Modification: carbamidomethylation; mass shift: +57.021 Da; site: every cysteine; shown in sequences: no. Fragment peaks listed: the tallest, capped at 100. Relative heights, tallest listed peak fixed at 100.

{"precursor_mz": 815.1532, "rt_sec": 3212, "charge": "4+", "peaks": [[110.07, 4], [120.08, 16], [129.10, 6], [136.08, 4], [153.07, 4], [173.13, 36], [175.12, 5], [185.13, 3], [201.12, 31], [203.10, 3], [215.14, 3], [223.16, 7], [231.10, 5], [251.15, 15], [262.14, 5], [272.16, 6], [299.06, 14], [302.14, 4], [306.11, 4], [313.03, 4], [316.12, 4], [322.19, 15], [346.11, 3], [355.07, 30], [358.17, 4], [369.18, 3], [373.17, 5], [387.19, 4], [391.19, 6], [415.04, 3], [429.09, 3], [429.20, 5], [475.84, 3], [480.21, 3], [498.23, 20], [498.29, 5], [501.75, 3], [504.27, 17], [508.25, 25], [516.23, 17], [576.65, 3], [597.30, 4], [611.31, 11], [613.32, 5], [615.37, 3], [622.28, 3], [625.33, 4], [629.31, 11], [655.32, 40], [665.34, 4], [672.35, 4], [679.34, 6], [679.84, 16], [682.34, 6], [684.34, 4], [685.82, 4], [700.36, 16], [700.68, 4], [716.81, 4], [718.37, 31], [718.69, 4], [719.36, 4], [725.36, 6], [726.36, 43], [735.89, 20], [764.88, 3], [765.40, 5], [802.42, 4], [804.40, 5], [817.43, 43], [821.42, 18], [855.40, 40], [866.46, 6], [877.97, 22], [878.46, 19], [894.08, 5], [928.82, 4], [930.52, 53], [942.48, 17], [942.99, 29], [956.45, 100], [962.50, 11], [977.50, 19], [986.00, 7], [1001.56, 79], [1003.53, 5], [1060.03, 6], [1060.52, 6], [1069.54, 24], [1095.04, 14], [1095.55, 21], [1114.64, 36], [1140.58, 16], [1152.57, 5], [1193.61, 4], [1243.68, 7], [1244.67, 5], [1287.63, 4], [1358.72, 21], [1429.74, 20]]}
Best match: HITTGSQEFDKLLGGGIESM[Oxidation]AITEAFGEFR
Probability correct: 99%
Alternative assignments: none in contention
Backbone bonds with an ion: 18 of 29
From protein: Meiotic recombination protein DMC1/LIM15 homolog (DMC1, Q14565)
Position in protein: 100-129
Protein's organism: Homo sapiens
Precursor neutral mass: 3256.584 Da
Annotation:
ion	m/z
immonium H	110.07
immonium F	120.08
y1	175.12
a2	223.16
b2	251.15
TEA internal	302.14
SM[Oxidation]A internal	306.11
y2	322.19
GIES internal	387.19
y4	508.25
b6	597.30
y5	655.32
b12(2+)	679.34
b7	725.36
y6	726.36
b13(2+)	735.89
b16(2+)	821.42
y7	855.40
b17(2+)	877.97
b18(2+)	942.48
y8	956.45
b19-NH3(2+)	977.50
b19(2+)	986.00
y9	1069.54
b21(2+)	1095.04
b21(2+)+i	1095.55
y10	1140.58
y22-H2O(2+)	1193.61

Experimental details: In terms of species, the sample is from Homo sapiens. Fragmentation technique: HCD.